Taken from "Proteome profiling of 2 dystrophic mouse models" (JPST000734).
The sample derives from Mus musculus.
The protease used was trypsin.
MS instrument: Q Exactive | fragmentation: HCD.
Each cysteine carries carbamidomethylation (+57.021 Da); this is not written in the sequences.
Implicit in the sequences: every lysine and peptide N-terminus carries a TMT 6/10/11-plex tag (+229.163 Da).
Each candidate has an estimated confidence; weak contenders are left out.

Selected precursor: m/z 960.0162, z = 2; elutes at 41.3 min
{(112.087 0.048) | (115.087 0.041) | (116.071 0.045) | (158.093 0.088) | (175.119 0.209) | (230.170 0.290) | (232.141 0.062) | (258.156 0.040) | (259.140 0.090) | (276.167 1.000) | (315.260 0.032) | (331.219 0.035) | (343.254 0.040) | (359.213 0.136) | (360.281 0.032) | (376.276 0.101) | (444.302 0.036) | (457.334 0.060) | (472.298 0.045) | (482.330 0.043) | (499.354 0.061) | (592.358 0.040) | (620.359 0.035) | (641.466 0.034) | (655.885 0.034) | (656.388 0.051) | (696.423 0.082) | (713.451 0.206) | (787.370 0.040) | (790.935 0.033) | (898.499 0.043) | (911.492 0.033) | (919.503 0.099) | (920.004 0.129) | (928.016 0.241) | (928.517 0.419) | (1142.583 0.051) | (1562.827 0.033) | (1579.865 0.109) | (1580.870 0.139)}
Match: IRVDILENQAM[Oxidation]DTR (85%); IRVDTLENQVMDTR (5%)
More than one peptide fits the precursor and some of the fragments.
PTMs: oxidation on M11; Elemental formula: C77[13C]4H140N23[15N]O27S; Calculated mass: 1918.0145 Da; Mass error: +1.7 ppm; Share of listed intensity explained: 76%; Bonds covered: 6 of 13; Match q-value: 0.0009; Neutral mass: 1918.018 Da; Stretches of unproven order: V3-D4, I5-Q9, A10-D12
Identified fragments, assuming the first:
{(112.087 0.048) (Imm-R-NH3) | (115.087 0.041) (unassigned) | (116.071 0.045) (unassigned) | (158.093 0.088) (y1-NH3) | (175.119 0.209) (y1) | (230.170 0.290) (tag ion) | (232.141 0.062) (unassigned) | (258.156 0.040) (y2-H2O) | (259.140 0.090) (y2-NH3) | (276.167 1.000) (y2) | (315.260 0.032) (a1) | (331.219 0.035) (unassigned) | (343.254 0.040) (b1) | (359.213 0.136) (unassigned) | (360.281 0.032) (unassigned) | (376.276 0.101) (unassigned) | (444.302 0.036) (unassigned) | (457.334 0.060) (unassigned) | (472.298 0.045) (unassigned) | (482.330 0.043) (b2-NH3) | (499.354 0.061) (b2) | (592.358 0.040) (unassigned) | (620.359 0.035) (unassigned) | (641.466 0.034) (unassigned) | (655.885 0.034) (b9(2+)) | (656.388 0.051) (b9(2+) M+1) | (696.423 0.082) (b4-NH3) | (713.451 0.206) (b4) | (787.370 0.040) (y7-CH4SO) | (790.935 0.033) (unassigned) | (898.499 0.043) (unassigned) | (911.492 0.033) (unassigned) | (919.503 0.099) (unassigned) | (920.004 0.129) (unassigned) | (928.016 0.241) (prec-CH4SO(2+)) | (928.517 0.419) (prec-CH4SO(2+) M+1) | (1142.583 0.051) (y10-CH4SO) | (1562.827 0.033) (unassigned) | (1579.865 0.109) (b12-CH4SO) | (1580.870 0.139) (b12-CH4SO M+1)}